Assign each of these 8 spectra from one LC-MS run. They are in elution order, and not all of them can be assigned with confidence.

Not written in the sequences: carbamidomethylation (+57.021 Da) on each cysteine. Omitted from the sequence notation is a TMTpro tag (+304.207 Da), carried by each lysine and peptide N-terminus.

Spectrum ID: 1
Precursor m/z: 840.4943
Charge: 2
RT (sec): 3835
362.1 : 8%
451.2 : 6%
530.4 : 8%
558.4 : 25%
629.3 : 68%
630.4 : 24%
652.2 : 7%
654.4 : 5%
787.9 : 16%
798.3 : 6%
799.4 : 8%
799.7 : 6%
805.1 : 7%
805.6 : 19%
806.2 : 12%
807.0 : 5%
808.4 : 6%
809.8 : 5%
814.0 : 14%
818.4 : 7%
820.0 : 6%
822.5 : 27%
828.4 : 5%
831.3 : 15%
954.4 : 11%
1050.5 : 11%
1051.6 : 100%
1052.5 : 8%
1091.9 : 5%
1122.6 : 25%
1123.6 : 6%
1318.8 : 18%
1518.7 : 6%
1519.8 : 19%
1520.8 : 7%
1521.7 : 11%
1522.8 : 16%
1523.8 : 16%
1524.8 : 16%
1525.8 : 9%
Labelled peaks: 954.4 y9; 1051.6 y10; 1122.6 y11; 1318.8 y13; 362.1 b1; 558.4 b3; 629.3 b4; 1050.5 b8; 805.6 b6-H2O; 530.4 a3; 831.3 p-H2O^2; 1052.5 y10 13C; 1123.6 y11 13C
Peptide call: GPVAPPQVPLSASR
Confidence in the match: medium, 75%
Alternatives: something unlisted - very low, 25%

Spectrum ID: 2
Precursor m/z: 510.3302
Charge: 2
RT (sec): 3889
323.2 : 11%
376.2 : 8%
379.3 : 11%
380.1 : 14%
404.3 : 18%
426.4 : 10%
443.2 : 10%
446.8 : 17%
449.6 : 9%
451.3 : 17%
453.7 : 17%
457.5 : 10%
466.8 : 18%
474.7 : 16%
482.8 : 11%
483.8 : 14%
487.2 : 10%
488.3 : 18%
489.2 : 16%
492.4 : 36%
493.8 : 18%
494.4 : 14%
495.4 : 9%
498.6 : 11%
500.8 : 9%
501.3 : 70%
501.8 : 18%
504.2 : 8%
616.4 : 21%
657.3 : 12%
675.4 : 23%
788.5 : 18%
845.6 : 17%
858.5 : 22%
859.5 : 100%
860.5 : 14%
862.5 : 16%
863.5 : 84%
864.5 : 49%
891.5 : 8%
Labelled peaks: 616.4 y6; 404.3 b1; 675.4 b4; 788.5 b5; 845.6 b6; 657.3 b4-H2O; 501.3 p-H2O^2
Peptide call: VTGILGR
Confidence in the match: low, 40%
Alternatives: VTGLIGR - very low, 20%; something unlisted - low, 40%
These differ only by I and L, which have the same mass.

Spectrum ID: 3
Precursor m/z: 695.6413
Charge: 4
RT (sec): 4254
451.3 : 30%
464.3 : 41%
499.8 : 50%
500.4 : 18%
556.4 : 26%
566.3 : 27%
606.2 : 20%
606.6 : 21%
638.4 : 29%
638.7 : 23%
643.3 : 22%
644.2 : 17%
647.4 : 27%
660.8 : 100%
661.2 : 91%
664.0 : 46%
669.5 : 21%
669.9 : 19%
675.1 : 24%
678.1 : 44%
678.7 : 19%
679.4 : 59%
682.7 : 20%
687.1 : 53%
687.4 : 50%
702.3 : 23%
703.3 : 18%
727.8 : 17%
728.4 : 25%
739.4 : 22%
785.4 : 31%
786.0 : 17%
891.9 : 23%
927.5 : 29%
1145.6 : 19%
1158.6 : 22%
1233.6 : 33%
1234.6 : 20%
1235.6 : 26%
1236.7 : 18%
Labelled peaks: none made
Peptide call: no confident match

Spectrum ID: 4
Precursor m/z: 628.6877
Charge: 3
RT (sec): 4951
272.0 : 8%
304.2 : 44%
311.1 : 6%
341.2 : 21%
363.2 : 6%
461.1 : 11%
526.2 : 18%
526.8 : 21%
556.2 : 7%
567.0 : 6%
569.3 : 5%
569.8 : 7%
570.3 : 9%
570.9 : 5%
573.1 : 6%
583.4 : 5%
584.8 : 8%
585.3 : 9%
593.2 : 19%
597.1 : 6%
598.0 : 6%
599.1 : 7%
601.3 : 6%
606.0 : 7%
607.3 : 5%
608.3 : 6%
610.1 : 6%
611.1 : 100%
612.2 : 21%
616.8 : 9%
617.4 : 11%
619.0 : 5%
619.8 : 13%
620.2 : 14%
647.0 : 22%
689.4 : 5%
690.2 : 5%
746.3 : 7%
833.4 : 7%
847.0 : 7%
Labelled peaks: none made
Peptide call: not identified

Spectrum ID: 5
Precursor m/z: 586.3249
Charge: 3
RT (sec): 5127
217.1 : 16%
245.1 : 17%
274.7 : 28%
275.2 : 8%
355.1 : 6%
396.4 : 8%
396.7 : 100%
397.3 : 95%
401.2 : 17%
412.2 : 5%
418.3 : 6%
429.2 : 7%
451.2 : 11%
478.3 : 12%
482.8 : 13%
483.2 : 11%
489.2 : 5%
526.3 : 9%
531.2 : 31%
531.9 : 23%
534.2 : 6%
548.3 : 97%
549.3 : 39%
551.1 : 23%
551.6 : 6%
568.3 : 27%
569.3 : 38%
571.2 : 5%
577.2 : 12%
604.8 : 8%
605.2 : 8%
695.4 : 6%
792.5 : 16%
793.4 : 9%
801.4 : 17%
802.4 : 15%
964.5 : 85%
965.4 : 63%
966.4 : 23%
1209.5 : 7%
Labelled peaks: none made
Peptide call: unknown

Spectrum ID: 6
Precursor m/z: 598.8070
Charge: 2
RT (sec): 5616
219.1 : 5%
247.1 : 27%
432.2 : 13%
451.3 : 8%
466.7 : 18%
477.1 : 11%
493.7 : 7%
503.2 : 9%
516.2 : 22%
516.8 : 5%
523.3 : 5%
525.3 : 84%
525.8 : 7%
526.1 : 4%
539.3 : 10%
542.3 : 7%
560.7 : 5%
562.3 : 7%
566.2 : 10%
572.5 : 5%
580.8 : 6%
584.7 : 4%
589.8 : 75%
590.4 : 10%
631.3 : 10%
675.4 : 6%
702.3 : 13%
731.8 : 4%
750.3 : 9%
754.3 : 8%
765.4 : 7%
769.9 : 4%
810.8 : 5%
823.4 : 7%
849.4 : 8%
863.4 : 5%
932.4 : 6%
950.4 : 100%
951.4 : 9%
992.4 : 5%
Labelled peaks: none made
Peptide call: unknown

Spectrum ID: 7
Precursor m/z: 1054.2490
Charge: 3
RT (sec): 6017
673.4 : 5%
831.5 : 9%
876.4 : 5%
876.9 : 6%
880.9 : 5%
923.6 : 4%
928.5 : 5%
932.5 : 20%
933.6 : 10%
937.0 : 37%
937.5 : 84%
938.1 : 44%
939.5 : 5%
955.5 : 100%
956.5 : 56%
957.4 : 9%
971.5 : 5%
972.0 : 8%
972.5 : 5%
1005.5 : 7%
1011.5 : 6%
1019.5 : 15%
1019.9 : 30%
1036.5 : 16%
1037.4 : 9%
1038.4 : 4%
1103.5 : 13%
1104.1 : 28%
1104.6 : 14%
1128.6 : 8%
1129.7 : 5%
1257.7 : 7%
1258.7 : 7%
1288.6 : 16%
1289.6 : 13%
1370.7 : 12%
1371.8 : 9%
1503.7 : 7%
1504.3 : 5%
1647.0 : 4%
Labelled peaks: none made
Peptide call: no reliable match

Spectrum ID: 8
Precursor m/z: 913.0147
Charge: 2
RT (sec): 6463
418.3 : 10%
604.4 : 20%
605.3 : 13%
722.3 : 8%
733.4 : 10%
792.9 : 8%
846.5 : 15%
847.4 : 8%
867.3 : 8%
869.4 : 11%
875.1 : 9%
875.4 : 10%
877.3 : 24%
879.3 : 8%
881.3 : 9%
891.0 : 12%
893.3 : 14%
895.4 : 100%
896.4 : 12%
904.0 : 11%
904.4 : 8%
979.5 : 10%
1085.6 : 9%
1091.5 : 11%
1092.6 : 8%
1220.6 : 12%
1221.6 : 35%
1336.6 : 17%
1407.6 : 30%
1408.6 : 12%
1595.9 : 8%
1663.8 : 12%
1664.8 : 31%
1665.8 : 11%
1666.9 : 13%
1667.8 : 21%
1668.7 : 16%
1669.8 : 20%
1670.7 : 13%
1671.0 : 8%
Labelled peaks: none made
Peptide call: unknown

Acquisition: Taxon: Streptomyces formicae. Sample conditions: material: whole-cell biomass; medium: SFM agar; time: 5 days growth. The proteins were cleaved with trypsin. These are CID spectra acquired on Orbitrap Eclipse. Low-resolution MS/MS; allow 0.5 m/z on fragment masses.